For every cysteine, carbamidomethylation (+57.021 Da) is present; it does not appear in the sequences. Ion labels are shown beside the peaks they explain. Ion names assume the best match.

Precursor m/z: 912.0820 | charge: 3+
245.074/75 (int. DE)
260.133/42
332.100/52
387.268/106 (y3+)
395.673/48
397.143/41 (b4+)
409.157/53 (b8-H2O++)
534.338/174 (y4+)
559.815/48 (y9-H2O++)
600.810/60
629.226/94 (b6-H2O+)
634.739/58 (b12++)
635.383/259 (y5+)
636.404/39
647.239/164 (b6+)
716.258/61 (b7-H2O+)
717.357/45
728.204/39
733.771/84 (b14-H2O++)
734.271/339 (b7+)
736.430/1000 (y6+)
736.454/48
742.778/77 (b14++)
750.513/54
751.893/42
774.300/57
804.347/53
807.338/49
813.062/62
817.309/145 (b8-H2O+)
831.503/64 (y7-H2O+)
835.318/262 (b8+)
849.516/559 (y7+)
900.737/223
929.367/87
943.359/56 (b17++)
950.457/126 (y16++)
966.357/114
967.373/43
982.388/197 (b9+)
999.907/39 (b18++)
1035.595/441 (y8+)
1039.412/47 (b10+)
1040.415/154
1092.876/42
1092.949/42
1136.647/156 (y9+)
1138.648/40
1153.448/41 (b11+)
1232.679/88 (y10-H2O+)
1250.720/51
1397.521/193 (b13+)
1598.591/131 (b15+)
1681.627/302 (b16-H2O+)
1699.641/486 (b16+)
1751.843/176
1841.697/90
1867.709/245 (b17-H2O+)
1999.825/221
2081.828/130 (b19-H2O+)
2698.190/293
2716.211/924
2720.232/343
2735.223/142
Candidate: HSDGSYSTFGNDESNTWLTTFVLR
Est. probability: 99%
Molecular formula: C120H172N32O42; Calculated monoisotopic mass: 2733.2307 Da; Matched intensity: 63%; Cleavages seen: 17 of 23; Order not fixed by the main ion series: H1-G4, S5-Y6, V22-R24

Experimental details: Enzymatic digestion was performed using trypsin. For these measurements the instrument was timsTOF Pro.